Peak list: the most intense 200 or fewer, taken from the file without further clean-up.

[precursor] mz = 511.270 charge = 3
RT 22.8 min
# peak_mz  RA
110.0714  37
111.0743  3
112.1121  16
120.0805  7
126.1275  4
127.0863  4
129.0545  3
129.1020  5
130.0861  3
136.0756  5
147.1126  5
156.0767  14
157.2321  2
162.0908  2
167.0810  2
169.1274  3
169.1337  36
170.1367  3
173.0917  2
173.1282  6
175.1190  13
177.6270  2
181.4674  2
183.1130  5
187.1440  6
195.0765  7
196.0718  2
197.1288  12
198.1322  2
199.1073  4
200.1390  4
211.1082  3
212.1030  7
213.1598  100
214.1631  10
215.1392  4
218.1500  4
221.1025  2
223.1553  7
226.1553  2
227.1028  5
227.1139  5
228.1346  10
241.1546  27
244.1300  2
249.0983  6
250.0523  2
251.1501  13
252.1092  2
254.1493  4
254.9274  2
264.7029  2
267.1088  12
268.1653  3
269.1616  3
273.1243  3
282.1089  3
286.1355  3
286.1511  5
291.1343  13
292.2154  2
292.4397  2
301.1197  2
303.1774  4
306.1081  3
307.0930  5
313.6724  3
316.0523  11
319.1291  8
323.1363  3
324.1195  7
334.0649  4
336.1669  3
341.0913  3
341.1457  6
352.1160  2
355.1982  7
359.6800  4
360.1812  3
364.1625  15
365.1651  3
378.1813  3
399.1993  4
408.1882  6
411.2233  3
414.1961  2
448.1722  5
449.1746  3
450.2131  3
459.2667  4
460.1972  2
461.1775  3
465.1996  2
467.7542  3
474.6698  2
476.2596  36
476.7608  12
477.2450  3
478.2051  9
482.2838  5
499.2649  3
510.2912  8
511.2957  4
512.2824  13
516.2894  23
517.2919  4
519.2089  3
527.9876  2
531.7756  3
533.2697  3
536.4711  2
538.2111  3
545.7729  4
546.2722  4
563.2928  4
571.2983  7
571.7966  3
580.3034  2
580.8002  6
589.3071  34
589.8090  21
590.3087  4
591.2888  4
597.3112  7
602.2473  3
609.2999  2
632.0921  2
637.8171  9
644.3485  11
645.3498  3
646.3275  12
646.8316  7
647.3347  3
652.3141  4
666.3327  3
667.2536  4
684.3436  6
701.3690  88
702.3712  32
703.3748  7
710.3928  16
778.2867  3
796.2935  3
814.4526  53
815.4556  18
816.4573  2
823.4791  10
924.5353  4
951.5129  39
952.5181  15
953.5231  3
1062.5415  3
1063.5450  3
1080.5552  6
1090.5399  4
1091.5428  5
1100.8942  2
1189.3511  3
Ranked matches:
1) [Delta:H(2)C(2)]-TLNPEHLGQGGVQR - more likely than not, 80%
2) something else - less likely, 20%
Peak identities: 110.0714 = imm H | 111.0743 = imm H isotope | 175.1190 = y1 | 199.1073 = internal PE-CO | 200.1390 = internal LN-CO | 212.1030 = internal NP | 213.1598 = a2 | 214.1631 = a2 isotope | 223.1553 = internal HL-CO | 227.1028 = internal PE | 228.1346 = internal LN | 241.1546 = b2 | 249.0983 = internal EH-H2O | 251.1501 = internal HL | 267.1088 = internal EH | 286.1511 = y2-NH3 | 303.1774 = y2 | 323.1363 = internal NPE-H2O | 341.1457 = internal NPE | 355.1982 = b3 | 359.6800 = b6++ | 360.1812 = b6++ isotope | 364.1625 = internal PEH | 365.1651 = internal PEH isotope | 459.2667 = y4 | 476.2596 = y9++ | 476.7608 = y9++ isotope | 477.2450 = internal PEHL | 478.2051 = internal NPEH | 499.2649 = y5-NH3 | 516.2894 = y5 | 517.2919 = y5 isotope | 531.7756 = y10-H2O++ | 580.3034 = y11-H2O++ | 580.8002 = y11-NH3++ | 589.3071 = y11++ | 589.8090 = y11++ isotope | 590.3087 = y11++ 2nd isotope | 637.8171 = y12-NH3++ | 644.3485 = y6 | 645.3498 = y6 isotope | 646.3275 = y12++ | 646.8316 = y12++ isotope | 647.3347 = y12++ 2nd isotope | 684.3436 = y7-NH3 | 701.3690 = y7 | 702.3712 = y7 isotope | 703.3748 = y7 2nd isotope | 814.4526 = y8 | 815.4556 = y8 isotope | 816.4573 = y8 2nd isotope | 951.5129 = y9 | 952.5181 = y9 isotope | 953.5231 = y9 2nd isotope | 1062.5415 = y10-H2O | 1063.5450 = y10-H2O isotope | 1080.5552 = y10

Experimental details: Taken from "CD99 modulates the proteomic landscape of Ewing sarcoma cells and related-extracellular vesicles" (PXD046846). The sample analysed here came from Homo sapiens. The protein sample was treated with trypsin for digestion. These spectra were measured on Q Exactive.